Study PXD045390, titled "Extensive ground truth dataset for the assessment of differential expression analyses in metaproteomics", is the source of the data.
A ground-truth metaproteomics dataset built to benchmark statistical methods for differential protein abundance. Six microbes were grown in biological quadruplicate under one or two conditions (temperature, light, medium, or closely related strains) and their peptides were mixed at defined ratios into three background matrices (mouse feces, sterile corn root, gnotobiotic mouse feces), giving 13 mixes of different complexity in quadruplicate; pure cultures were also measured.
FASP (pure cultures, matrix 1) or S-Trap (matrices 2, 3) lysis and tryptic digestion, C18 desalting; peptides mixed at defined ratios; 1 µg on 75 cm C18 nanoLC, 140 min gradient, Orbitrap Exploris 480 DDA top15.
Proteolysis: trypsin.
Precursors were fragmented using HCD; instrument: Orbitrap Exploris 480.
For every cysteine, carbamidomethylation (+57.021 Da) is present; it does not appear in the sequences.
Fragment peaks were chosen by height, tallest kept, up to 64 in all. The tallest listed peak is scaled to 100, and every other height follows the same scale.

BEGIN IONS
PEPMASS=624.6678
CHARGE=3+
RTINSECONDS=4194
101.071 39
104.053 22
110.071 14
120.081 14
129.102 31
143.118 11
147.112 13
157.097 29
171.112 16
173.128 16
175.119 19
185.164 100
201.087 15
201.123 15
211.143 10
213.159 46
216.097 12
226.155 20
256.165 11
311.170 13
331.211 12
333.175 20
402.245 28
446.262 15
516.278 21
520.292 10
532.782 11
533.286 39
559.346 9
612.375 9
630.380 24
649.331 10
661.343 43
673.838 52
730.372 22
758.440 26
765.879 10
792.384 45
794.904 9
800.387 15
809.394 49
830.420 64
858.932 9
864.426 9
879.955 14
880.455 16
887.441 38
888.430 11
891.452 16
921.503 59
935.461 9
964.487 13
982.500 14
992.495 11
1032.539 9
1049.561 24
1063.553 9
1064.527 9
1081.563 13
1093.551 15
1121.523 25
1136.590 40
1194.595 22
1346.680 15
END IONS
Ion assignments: y1 (175.119) | y4 (520.292) | y5 (649.331) | y7 (864.426) | y8 (935.461) | y10 (1121.523) | y12 (1346.680) | y12²⁺ (673.838) | y14²⁺ (794.904) | y15²⁺ (830.420) | y16²⁺ (879.955) | b2 (213.159) | a2 (185.164) | Imm-Q (101.071) | Imm-M (104.053) | y16²⁺ M+1 (880.455)
Proposed sequence: IVAELPKGEASQETIMR, probability 99%
PTMs: none
Calculated mass: 1870.9822 Da
Precursor mass error: -0.4 ppm
Explained intensity: 33%
Bonds covered: 10 of 16
Residues whose order the peaks leave open: E4-L5, P6-K7, G8-E9, S11-Q12, T14-M16